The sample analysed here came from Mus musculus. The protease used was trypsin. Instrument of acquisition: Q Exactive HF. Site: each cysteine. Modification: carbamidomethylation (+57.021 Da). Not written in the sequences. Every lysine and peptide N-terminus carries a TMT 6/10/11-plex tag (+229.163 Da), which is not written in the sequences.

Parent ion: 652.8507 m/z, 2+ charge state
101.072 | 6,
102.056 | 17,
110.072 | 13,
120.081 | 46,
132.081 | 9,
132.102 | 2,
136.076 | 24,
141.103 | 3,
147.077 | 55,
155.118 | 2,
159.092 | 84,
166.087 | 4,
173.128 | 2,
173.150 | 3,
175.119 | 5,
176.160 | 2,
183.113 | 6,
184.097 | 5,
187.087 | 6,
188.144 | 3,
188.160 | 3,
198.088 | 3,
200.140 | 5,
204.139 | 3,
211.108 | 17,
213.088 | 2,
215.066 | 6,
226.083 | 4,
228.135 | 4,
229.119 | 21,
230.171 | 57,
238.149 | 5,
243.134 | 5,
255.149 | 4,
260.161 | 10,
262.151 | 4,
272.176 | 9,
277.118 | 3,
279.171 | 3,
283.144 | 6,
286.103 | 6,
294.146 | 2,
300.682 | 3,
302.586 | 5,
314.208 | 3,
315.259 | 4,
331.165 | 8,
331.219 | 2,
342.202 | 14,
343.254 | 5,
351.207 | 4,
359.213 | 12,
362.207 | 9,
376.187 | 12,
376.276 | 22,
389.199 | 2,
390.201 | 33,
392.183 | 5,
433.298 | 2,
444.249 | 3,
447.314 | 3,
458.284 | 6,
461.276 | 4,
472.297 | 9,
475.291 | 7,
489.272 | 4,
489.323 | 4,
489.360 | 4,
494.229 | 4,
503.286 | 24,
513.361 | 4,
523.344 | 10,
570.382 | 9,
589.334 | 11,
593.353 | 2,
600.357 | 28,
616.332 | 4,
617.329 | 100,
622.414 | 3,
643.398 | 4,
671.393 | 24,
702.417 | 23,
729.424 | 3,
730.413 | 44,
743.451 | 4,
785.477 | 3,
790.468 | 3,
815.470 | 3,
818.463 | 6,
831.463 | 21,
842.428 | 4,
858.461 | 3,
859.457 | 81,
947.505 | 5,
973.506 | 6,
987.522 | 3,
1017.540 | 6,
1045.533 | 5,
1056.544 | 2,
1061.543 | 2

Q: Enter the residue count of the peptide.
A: Residues: 8.

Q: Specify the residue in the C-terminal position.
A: Residue: glutamine (Q).

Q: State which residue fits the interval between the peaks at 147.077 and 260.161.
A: The spacing of 113.084 matches leucine or isoleucine (L/I), whose residue mass is 113.084.

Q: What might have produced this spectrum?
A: CLNIEWIQ
Certainty: confident

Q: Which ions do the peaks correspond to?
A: b3 at 617.33 | W immonium at 159.09 | b5 at 859.46 | tag ion at 230.17 | y1 at 147.08 | b4 at 730.41 | b1 at 390.20 | b2 at 503.29 | a4 at 702.42 | a5 at 831.46 | E immonium at 102.06 | a3 at 589.33 | y2 at 260.16 | a1 at 362.21 | a2 at 475.29 | Q immonium at 101.07 | a6 at 1017.54 | int(LN-CO) at 200.14 | b6 at 1045.53 | y2-NH3 at 243.13 | b5-NH3 at 842.43 | int(LN) at 228.14
Further peaks fit a co-eluting peptide: LGLTEEDSVYVFK (3+, m/z 653.37): y1 at 376.28 | b3 at 513.36 | y2 at 523.34 | y3 at 622.41 | b5 at 743.45 | y4 at 785.48 | b7 at 987.52